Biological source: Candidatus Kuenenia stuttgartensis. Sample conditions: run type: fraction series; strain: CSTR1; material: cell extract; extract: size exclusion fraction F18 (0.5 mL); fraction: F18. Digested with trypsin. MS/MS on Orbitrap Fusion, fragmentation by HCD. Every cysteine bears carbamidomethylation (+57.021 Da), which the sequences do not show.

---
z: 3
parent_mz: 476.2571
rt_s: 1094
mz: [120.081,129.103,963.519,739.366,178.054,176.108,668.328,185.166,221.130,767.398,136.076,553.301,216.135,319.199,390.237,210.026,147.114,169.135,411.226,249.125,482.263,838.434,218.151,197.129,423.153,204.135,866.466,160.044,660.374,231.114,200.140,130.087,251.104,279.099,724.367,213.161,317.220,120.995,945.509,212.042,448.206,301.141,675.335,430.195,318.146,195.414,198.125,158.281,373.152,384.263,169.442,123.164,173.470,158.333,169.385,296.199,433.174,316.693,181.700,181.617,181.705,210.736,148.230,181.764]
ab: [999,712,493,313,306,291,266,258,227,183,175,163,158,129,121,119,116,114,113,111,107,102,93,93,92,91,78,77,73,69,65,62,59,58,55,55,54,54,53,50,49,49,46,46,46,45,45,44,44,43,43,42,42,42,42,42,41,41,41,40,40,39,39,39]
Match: FTSKPVVDYATAK (prob. 0.99)
Chemical formula: C66H103N15O20 | Calculated mass: 1425.7504 Da | Precursor mass error: -0.6 ppm | Matched intensity: 64% | Backbone bonds with an ion: 10 of 12 | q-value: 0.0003 | From protein: Glutamate-1-semialdehyde 2,1-aminomutase (hemL, Q1Q3G1) | Location: 388-400 | Cleavage: one end was not made by the enzyme | Residues the ladder does not order: F1-T2, S3-K4
Fragment matches: y1 (147.11); y2 (218.15); y3 (319.20); y4 (390.24); y5 (553.30); y6 (668.33); y7 (767.40); y8 (866.47); y9 (963.52); y9^2 (482.26); b2 (249.13); b6 (660.37); y1-18 (129.10); y1-17 (130.09); y2-18 (200.14); y9-18 (945.51); b2-18 (231.11); b3-18 (318.15); a2 (221.13); int PV-28 (169.14); int PV (197.13); int SK-18 (198.13); int SK (216.14); int DY-28 (251.10); int DY (279.10); int PVV (296.20); int PVVD (411.23); F immonium (120.08); Y immonium (136.08)